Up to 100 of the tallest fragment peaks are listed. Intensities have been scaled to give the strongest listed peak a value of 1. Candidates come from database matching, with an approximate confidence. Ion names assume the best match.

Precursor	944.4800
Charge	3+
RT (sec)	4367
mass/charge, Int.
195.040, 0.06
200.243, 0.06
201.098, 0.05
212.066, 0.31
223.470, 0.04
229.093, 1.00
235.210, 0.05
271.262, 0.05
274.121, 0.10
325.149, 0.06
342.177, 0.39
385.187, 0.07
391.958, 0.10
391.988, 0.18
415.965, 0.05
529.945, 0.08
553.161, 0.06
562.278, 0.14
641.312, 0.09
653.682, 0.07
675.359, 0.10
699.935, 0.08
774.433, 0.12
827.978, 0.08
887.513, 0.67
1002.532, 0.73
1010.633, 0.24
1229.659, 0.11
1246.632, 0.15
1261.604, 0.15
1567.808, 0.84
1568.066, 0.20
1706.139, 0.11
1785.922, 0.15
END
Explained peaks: 562.278 is y4, 675.359 is y5 +L, 774.433 is y6 +V, 887.513 is y7 +L, 1002.532 is y8 +D, 1229.659 is y10 +NI, 229.093 is b2 +NN, 342.177 is b3 +L, 212.066 is b2-17, 325.149 is b3-17, 201.098 is a2, 274.121 is int(IC(+57.02))
Sequences that fit:
* NNLPPIC(+57.02)THNVVQDNIDLVLC(+57.02)NLR: highly likely
Modifications: carbamidomethylation on C7 and carbamidomethylation on C21
Precursor mass error: -1.3 ppm
Cleavages seen: 8 of 23
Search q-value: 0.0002
Protein match: Glycogen [starch] synthase (A0A3Q0KCW2)
Order not fixed by the main ion series: P4-D14, N15-I16, C21-R24

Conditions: In terms of species, the sample is from Schistosoma mansoni. Experimental condition: material: esophageal fragment; time: adult, 45 days after mouse infection. The protein sample was treated with trypsin for digestion.